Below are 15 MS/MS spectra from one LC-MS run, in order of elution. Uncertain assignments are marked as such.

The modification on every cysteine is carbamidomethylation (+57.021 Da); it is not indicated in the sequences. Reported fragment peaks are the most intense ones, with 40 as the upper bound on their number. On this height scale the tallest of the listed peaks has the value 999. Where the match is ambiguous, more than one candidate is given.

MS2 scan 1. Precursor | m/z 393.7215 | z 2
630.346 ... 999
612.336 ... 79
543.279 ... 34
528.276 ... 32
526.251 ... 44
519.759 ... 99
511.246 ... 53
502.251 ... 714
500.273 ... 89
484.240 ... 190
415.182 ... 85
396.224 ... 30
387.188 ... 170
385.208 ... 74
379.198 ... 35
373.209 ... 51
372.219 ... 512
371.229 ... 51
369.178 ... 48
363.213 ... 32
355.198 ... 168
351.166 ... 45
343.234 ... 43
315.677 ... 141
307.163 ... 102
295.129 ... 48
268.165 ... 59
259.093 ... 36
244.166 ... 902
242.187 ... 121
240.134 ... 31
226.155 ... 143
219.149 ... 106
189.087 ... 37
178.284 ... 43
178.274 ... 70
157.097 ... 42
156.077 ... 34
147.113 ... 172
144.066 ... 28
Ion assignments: 147.113 -> y1 | 244.166 -> y2 | 373.209 -> y3 | 630.346 -> y6 | 315.677 -> y6 2+ | 157.097 -> b1 | 543.279 -> b5 | 226.155 -> y2-H2O | 355.198 -> y3-H2O | 612.336 -> y6-H2O | 307.163 -> y6-NH3 2+ | 396.224 -> b4-H2O | 385.208 -> p-NH3 2+ | 387.188 -> internal-SAVE
Top candidate: [Carbamyl]-ISAVEPK - likely; or QATLEPK - long shot
Different peptides fit this precursor.
Observed mass: 785.428 Da

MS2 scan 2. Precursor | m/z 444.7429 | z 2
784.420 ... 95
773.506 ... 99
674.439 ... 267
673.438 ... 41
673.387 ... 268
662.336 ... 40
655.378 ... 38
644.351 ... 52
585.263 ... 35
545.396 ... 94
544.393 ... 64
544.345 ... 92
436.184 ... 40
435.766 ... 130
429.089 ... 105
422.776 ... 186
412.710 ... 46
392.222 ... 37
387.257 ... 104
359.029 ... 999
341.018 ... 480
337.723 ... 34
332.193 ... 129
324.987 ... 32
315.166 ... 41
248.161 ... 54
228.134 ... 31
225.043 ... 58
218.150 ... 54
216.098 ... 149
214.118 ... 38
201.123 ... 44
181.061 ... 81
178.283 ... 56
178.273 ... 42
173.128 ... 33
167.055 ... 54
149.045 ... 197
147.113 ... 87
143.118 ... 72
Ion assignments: 147.113 -> y1 | 218.150 -> y2 | 332.193 -> y3 | 544.345 -> y5 | 673.387 -> y6 | 216.098 -> b2 | 201.123 -> y2-NH3 | 315.166 -> y3-NH3 | 655.378 -> y6-H2O | 784.420 -> y7-NH3 | 392.222 -> y7-H2O 2+
Top candidate: SQEVINAK - very likely
Mass error: +0.0 ppm | Share of listed intensity explained: 22% | Observed mass: 887.471 Da | Residues the ladder does not order: S1-Q2, V4-I5

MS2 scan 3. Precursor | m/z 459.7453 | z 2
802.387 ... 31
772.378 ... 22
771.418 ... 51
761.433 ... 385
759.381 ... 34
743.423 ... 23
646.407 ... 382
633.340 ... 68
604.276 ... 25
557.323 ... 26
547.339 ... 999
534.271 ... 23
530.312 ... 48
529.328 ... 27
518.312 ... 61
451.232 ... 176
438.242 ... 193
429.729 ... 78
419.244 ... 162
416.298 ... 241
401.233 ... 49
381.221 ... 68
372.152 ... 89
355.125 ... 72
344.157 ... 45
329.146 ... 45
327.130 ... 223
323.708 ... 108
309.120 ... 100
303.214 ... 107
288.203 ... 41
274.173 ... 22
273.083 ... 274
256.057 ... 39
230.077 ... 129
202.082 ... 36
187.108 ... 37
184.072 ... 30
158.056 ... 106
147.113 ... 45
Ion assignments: 147.113 -> y1 | 303.214 -> y2 | 416.298 -> y3 | 547.339 -> y4 | 274.173 -> y4 2+ | 646.407 -> y5 | 323.708 -> y5 2+ | 761.433 -> y6 | 381.221 -> y6 2+ | 158.056 -> b1 | 273.083 -> b2 | 372.152 -> b3 | 772.378 -> b6 | 529.328 -> y4-H2O | 530.312 -> y4-NH3 | 743.423 -> y6-H2O | 256.057 -> b2-NH3 | 355.125 -> b3-NH3 | 344.157 -> a3 | 451.232 -> p-NH3 2+ | 401.233 -> internal-MIR
Top candidate: [Carbamyl]-NDVMIRK - very likely
Mass error: +0.8 ppm | Share of listed intensity explained: 70% | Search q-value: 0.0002 | Observed mass: 917.476 Da | Residues the ladder does not order: none

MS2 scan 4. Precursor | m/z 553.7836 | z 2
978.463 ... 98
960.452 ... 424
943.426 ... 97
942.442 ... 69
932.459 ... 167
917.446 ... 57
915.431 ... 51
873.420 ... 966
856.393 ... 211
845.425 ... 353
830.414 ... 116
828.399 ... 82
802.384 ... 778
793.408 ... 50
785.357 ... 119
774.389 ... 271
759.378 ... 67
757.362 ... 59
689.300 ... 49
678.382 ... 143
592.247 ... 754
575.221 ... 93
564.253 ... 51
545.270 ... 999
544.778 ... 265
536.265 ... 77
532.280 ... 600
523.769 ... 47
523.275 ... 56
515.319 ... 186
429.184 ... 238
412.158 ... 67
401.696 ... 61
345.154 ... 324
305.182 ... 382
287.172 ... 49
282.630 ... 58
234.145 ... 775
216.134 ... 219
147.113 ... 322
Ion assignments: 147.113 -> y1 | 234.145 -> y2 | 305.182 -> y3 | 515.319 -> y5 | 678.382 -> y6 | 793.408 -> y7 | 429.184 -> b3 | 592.247 -> b4 | 689.300 -> b5 | 345.154 -> b5 2+ | 802.384 -> b6 | 401.696 -> b6 2+ | 873.420 -> b7 | 960.452 -> b8 | 216.134 -> y2-H2O | 287.172 -> y3-H2O | 412.158 -> b3-NH3 | 575.221 -> b4-NH3 | 785.357 -> b6-NH3 | 856.393 -> b7-NH3 | 942.442 -> b8-H2O | 943.426 -> b8-NH3 | 564.253 -> a4 | 774.389 -> a6 | 845.425 -> a7 | 932.459 -> a8 | 544.778 -> p-H2O 2+ | 545.270 -> p-NH3 2+
Top candidate: [Carbamyl]-NRDYPLASK - very likely
Mass error: +0.9 ppm | Share of listed intensity explained: 86% | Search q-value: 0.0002 | Observed mass: 1105.553 Da | Residues the ladder does not order: N1-R2

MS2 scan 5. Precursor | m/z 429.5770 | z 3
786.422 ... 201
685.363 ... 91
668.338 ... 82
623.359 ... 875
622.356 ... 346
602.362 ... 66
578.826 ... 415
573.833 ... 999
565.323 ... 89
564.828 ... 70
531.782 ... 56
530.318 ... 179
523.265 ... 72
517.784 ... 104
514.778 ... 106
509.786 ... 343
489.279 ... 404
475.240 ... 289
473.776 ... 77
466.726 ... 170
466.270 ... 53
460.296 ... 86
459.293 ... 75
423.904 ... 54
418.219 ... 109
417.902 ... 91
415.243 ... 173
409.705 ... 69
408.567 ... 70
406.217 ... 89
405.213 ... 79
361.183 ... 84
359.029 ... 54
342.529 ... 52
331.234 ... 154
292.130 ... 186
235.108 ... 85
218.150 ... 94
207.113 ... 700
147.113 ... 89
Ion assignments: 489.279 -> y4 | 602.362 -> y5 | 473.776 -> y8 2+ | 530.318 -> y9 2+ | 685.363 -> b6 | 668.338 -> b6-NH3 | 423.904 -> p-NH3 3+
Top candidate: [Carbamyl]-SPLRTSINSLR - long shot
Observed mass: 1285.709 Da

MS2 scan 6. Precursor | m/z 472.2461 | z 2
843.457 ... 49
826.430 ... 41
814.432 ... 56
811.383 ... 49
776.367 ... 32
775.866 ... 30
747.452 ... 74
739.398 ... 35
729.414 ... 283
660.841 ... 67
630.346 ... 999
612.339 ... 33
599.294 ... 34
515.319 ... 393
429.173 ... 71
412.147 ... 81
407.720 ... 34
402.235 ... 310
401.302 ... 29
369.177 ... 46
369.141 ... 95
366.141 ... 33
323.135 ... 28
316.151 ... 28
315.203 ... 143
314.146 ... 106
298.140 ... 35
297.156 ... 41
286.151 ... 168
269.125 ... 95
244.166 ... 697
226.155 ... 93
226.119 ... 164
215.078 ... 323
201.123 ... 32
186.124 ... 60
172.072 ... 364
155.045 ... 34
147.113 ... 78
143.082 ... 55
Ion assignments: 147.113 -> y1 | 244.166 -> y2 | 315.203 -> y3 | 402.235 -> y4 | 515.319 -> y5 | 630.346 -> y6 | 729.414 -> y7 | 843.457 -> y8 | 215.078 -> b2 | 314.146 -> b3 | 429.173 -> b4 | 226.155 -> y2-H2O | 612.339 -> y6-H2O | 826.430 -> y8-NH3 | 412.147 -> b4-NH3 | 286.151 -> a3 | 201.123 -> internal-IS | 298.140 -> internal-DIS-H2O | 316.151 -> internal-DIS
Top candidate: [Carbamyl]-GNVDISAPK - very likely
Mass error: +0.6 ppm | Share of listed intensity explained: 73% | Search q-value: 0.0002 | Observed mass: 942.478 Da | Residues the ladder does not order: none

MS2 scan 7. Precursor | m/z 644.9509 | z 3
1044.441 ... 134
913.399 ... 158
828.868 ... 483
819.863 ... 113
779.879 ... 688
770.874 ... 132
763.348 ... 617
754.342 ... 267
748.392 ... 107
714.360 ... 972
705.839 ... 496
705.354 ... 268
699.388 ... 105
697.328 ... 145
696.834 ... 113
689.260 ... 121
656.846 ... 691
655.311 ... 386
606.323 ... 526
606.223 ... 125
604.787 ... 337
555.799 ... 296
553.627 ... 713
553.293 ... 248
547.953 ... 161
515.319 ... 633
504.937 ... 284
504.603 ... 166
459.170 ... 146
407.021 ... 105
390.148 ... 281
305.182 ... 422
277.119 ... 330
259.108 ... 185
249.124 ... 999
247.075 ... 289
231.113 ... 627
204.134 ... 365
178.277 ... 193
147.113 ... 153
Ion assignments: 147.113 -> y1 | 204.134 -> y2 | 305.182 -> y3 | 515.319 -> y5 | 604.787 -> y11 2+ | 655.311 -> y12 2+ | 705.839 -> y13 2+ | 763.348 -> y14 2+ | 828.868 -> y15 2+ | 277.119 -> b2 | 555.799 -> y11-H3PO4 2+ | 606.323 -> y12-H3PO4 2+ | 656.846 -> y13-H3PO4 2+ | 696.834 -> y13-H2O 2+ | 697.328 -> y13-NH3 2+ | 714.360 -> y14-H3PO4 2+ | 754.342 -> y14-H2O 2+ | 779.879 -> y15-H3PO4 2+ | 819.863 -> y15-H2O 2+ | 259.108 -> b2-H2O | 390.148 -> b3-H2O | 606.223 -> b5-H2O | 249.124 -> a2 | 247.075 -> internal-MD
Top candidate: EFMDTTGERSPS[Phospho]PLTGK - toss-up; or EFMDTTGERS[Phospho]PSPLTGK - toss-up
Localization is not certain.
Observed mass: 1931.831 Da

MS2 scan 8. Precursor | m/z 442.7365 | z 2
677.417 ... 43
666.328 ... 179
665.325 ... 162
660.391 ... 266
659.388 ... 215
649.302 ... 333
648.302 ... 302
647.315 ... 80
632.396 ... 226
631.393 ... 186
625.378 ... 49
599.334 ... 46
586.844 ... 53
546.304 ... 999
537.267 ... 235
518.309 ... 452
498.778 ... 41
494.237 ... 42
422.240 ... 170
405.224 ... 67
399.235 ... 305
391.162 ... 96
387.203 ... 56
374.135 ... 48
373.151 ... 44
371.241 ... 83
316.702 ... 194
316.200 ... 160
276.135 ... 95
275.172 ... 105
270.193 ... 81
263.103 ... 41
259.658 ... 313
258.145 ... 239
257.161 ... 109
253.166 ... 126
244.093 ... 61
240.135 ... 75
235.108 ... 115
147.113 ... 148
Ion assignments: 147.113 -> y1 | 599.334 -> y5 | 494.237 -> b4 | 258.145 -> a2
Top candidate: [Carbamyl]-ELHALMK - long shot
Observed mass: 883.458 Da

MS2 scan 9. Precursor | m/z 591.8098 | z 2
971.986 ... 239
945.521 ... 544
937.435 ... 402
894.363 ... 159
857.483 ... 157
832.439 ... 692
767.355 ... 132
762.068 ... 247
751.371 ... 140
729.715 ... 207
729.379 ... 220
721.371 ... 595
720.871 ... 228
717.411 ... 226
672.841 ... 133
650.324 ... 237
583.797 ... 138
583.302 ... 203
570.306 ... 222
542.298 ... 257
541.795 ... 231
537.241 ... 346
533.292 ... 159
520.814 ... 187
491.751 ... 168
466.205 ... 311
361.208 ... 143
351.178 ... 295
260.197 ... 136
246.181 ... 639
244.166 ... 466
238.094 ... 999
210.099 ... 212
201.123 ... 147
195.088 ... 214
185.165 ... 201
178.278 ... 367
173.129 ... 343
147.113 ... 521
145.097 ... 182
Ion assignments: 147.113 -> y1 | 246.181 -> y2 | 361.208 -> y3 | 533.292 -> y5 | 717.411 -> y7 | 832.439 -> y8 | 945.521 -> y9 | 541.795 -> y10 2+ | 238.094 -> b2 | 351.178 -> b3 | 466.205 -> b4 | 537.241 -> b5 | 650.324 -> b6 | 751.371 -> b7 | 937.435 -> b9 | 210.099 -> a2 | 583.302 -> p-NH3 2+ | 542.298 -> y10 2+ iso1
Top candidate: [Carbamyl]-GHLDALTADVK - very likely
Mass error: +0.8 ppm | Share of listed intensity explained: 56% | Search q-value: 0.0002 | Observed mass: 1181.605 Da | Residues the ladder does not order: none

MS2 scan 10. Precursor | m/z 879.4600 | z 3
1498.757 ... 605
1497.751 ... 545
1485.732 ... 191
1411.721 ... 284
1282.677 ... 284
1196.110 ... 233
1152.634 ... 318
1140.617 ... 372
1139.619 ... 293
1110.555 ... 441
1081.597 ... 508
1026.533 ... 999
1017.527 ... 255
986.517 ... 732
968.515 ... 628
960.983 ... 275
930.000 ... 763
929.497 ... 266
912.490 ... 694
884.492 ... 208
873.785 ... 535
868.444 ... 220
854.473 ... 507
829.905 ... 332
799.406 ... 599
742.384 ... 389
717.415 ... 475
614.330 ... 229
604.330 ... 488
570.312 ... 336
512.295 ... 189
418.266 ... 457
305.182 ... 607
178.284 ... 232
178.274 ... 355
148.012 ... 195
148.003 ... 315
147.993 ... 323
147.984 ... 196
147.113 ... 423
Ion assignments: 147.113 -> y1 | 305.182 -> y3 | 418.266 -> y4 | 604.330 -> y6 | 717.415 -> y7 | 854.473 -> y8 | 968.515 -> y9 | 1081.597 -> y10 | 1152.634 -> y11 | 1497.751 -> y14 | 512.295 -> b4 | 742.384 -> b6 | 799.406 -> b7 | 912.490 -> b8 | 1026.533 -> b9 | 1139.619 -> b10 | 570.312 -> b10 2+ | 884.492 -> a8 | 873.785 -> p-NH3 3+ | 1140.617 -> b10 iso1 | 1498.757 -> y14 iso1
Top candidate: [Carbamyl]-IRAQTEGINISEEALNHLGEIGTK - very likely
Mass error: +0.6 ppm | Share of listed intensity explained: 62% | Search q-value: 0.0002 | Observed mass: 2635.358 Da | Residues the ladder does not order: I1-Q4, T5-E6, S11-E13, G19-E20, G22-T23

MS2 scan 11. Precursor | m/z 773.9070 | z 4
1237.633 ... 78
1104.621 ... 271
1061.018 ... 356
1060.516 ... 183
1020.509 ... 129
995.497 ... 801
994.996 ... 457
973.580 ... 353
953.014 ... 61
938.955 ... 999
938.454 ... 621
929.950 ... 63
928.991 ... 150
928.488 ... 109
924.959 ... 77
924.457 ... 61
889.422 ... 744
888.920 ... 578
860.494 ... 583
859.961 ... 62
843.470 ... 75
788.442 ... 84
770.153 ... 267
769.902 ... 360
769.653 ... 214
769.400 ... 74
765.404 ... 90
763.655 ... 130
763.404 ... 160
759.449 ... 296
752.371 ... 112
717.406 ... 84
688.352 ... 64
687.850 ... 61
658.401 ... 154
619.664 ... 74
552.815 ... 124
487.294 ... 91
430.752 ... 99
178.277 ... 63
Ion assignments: no ion series assigned
Top candidate: no confident match
Observed mass: 3091.599 Da

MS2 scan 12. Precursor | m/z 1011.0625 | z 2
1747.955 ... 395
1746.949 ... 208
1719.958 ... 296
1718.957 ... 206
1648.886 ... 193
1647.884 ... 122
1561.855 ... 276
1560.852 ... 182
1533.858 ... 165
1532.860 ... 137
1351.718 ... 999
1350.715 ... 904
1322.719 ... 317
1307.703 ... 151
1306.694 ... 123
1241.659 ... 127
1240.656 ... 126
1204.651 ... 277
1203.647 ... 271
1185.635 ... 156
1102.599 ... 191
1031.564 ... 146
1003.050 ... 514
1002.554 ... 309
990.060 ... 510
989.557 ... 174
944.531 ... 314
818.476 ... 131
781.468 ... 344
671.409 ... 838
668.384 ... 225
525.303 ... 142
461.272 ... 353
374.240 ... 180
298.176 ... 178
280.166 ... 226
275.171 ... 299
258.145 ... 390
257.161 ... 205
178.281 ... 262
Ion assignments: 275.171 -> y2 | 374.240 -> y3 | 461.272 -> y4 | 671.409 -> y6 | 818.476 -> y7 | 1240.656 -> y11 | 668.384 -> b5 | 781.468 -> b6 | 944.531 -> b7 | 1031.564 -> b8 | 1102.599 -> b9 | 1203.647 -> b10 | 1350.715 -> b11 | 1560.852 -> b13 | 1647.884 -> b14 | 1746.949 -> b15 | 257.161 -> y2-H2O | 258.145 -> y2-NH3 | 1185.635 -> b10-H2O | 1322.719 -> a11 | 1532.860 -> a13 | 1718.957 -> a15 | 1002.554 -> p-NH3 2+ | 280.166 -> internal-PLS-H2O | 298.176 -> internal-PLS | 525.303 -> internal-PLSVQ | 1003.050 -> p-NH3 2+ iso1 | 1204.651 -> b10 iso1 | 1241.659 -> y11 iso1 | 1351.718 -> b11 iso1 | 1533.858 -> a13 iso1 | 1561.855 -> b13 iso1 | 1648.886 -> b14 iso1 | 1719.958 -> a15 iso1 | 1747.955 -> b15 iso1
Top candidate: [Carbamyl]-NRQILLYSATFPLSVQK - long shot
Observed mass: 2020.110 Da

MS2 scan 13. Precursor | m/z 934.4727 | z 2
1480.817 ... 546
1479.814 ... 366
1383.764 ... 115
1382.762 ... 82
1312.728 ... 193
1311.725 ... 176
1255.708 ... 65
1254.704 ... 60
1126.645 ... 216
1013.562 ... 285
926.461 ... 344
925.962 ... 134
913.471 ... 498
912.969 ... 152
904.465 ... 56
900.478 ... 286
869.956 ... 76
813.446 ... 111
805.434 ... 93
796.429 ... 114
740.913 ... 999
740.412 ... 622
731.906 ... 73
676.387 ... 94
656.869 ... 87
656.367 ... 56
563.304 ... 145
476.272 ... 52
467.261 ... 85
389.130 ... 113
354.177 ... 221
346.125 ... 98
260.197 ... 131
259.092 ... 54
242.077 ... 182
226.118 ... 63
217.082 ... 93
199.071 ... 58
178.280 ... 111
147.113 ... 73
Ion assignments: 147.113 -> y1 | 260.197 -> y2 | 476.272 -> y4 | 563.304 -> y5 | 676.387 -> y6 | 813.446 -> y7 | 900.478 -> y8 | 1013.562 -> y9 | 1126.645 -> y10 | 1254.704 -> y11 | 1311.725 -> y12 | 656.367 -> y12 2+ | 1382.762 -> y13 | 1479.814 -> y14 | 740.412 -> y14 2+ | 389.130 -> b3 | 242.077 -> b2-H2O | 925.962 -> p-NH3 2+ | 199.071 -> internal-SE-H2O | 217.082 -> internal-SE | 226.118 -> internal-PAG | 259.092 -> internal-EE | 354.177 -> internal-PAGQ | 467.261 -> internal-PAGQI | 656.869 -> y12 2+ iso1 | 740.913 -> y14 2+ iso1 | 1255.708 -> y11 iso1 | 1312.728 -> y12 iso1 | 1383.764 -> y13 iso1 | 1480.817 -> y14 iso1
Top candidate: [Carbamyl]-SEEPAGQILSHLSSELK - likely
Observed mass: 1866.931 Da

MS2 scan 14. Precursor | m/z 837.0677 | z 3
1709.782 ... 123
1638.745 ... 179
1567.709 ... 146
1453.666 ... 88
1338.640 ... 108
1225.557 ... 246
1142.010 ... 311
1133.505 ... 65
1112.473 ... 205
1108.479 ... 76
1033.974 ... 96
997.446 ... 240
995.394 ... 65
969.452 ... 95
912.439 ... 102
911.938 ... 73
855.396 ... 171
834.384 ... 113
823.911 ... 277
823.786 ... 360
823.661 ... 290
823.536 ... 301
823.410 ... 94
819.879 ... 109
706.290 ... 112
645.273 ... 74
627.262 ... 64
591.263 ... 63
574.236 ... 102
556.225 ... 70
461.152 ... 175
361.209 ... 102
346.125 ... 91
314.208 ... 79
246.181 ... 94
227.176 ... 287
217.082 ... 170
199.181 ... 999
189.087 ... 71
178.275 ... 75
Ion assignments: 1567.709 -> y17 | 1638.745 -> y18 | 227.176 -> b2 | 314.208 -> b3 | 199.181 -> a2
Top candidate: LLSM[Oxidation]PGAQGAAAAGSEPPPATTSPEGQ - long shot; or LLSMP[Oxidation]GAQGAAAAGSEPPPATTSPEGQ - long shot
Localization is not certain.
Observed mass: 2508.181 Da

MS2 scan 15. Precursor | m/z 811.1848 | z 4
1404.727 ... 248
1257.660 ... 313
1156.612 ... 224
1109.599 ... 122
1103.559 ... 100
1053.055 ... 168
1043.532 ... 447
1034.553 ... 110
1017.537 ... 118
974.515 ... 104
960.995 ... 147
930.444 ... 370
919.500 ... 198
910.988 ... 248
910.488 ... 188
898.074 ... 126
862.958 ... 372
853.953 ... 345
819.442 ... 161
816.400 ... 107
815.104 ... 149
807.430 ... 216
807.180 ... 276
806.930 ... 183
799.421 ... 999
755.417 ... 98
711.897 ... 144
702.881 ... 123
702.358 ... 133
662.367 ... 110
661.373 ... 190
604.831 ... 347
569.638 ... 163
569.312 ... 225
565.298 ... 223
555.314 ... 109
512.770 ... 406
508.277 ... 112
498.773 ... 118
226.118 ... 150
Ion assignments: 508.277 -> y4 | 565.298 -> y5 | 702.358 -> y6 | 816.400 -> y7 | 930.444 -> y8 | 1043.532 -> y9 | 1156.612 -> y10 | 1257.660 -> y11 | 1404.727 -> y12 | 960.995 -> y17 2+ | 1017.537 -> y18 2+ | 1053.055 -> y19 2+ | 1109.599 -> y20 2+ | 815.104 -> y22 3+ | 662.367 -> b5 | 799.421 -> b6 | 512.770 -> b8 2+ | 569.312 -> b9 2+ | 604.831 -> b10 2+ | 661.373 -> b11 2+ | 711.897 -> b12 2+ | 755.417 -> b13 2+ | 819.442 -> b14 2+ | 862.958 -> b15 2+ | 919.500 -> b16 2+ | 853.953 -> b15-H2O 2+ | 910.988 -> b16-NH3 2+ | 1034.553 -> b18-H2O 2+ | 806.930 -> p-NH3 4+ | 226.118 -> internal-PQ | 807.180 -> p-NH3 4+ iso1 | 807.430 -> p-NH3 4+ iso2
Top candidate: [Carbamyl]-LVSRYHPQIALTSQSLFTLLNNHGPTYK - likely
Observed mass: 3240.710 Da

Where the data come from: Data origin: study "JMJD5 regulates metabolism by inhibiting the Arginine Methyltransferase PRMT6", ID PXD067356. The study covers Homo sapiens and Mus musculus. Sample details: genotype: JMJD5 wild type. Proteolytic enzyme: trypsin. The instrument in this experiment was Orbitrap Fusion Lumos; ions were fragmented by HCD.